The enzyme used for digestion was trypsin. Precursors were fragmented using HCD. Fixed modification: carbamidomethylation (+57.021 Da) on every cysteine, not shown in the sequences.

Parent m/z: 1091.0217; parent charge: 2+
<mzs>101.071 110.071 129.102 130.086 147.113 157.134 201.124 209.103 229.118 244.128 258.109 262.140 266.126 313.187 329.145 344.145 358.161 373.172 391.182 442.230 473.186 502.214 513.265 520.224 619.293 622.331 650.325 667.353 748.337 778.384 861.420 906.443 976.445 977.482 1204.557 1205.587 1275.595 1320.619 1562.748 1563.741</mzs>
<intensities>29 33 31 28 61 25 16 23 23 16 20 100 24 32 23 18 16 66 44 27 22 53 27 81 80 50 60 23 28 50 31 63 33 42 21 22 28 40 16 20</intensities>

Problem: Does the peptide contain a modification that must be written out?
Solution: Yes. Modification(s): deamidation on Q14.

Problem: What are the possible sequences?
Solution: ALQEAHQQALDDLQ[+0.9840]VEEDK, probability 99%

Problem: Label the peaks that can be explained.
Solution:
101.071: imm Q
110.071: imm H
129.102: y1-H2O
130.086: y1-NH3
147.113: y1
157.134: a2
201.124: internal-LD-CO
209.103: internal-AH
229.118: internal-LD
244.128: y2-H2O
258.109: internal-QE
262.140: y2
266.126: internal-HQ
313.187: b3
329.145: internal-QEA
344.145: internal-LDD
358.161: internal-DLQ[+0.9840]
373.172: y3-H2O
391.182: y3
442.230: b4
473.186: internal-DDLQ[+0.9840]
502.214: y4-H2O
513.265: b5
520.224: y4
619.293: y5
622.331: a6
650.325: b6
748.337: y6
778.384: b7
861.420: y7
906.443: b8
976.445: y8
977.482: b9
1204.557: y10
1205.587: b11
1275.595: y11
1320.619: b12
1562.748: b14
1563.741: b14 13C

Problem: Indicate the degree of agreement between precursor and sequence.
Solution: Error in ppm: +2.5 (calculated m/z 1091.0189).